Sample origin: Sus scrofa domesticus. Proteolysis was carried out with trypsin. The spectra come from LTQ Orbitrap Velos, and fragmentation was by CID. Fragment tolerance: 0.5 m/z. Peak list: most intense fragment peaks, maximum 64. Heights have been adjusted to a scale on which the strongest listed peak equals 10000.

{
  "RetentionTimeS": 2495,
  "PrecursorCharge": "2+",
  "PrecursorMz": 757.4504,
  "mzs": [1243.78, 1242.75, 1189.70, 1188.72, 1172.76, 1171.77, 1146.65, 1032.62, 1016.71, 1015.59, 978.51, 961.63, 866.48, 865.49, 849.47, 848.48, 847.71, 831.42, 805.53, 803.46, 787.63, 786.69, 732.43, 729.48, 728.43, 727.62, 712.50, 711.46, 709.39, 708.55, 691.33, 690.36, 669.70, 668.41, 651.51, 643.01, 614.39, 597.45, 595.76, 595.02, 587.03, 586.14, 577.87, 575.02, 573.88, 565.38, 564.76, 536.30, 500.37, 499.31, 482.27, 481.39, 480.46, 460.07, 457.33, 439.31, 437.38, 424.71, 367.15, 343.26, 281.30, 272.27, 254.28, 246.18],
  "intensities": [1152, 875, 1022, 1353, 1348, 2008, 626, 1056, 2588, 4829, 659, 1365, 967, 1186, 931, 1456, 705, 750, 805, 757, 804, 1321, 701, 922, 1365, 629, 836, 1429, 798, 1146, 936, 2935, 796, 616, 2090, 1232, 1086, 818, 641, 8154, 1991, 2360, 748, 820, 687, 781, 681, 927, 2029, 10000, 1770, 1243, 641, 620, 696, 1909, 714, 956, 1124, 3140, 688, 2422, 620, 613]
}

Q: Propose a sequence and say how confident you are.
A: VLLPLLHNDARPR
Certainty: 99%

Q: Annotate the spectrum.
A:
y2-H2O	254.28
y2	272.27
y4-H2O	481.39
y4-NH3	482.27
y4	499.31
y4 M+1	500.37
b5	536.30
y10++	595.02
y5-NH3	597.45
y5	614.39
y11++	651.51
y6-NH3	711.46
y6-NH3 M+1	712.50
y6	728.43
b7	786.69
b7 M+1	787.63
y7-NH3	848.48
y7-NH3 M+1	849.47
y7	865.49
y8-NH3	961.63
y8	978.51
b9	1015.59
b9 M+1	1016.71
y10-NH3	1171.77
y10-NH3 M+1	1172.76
y10	1188.72
y10 M+1	1189.70
b11	1242.75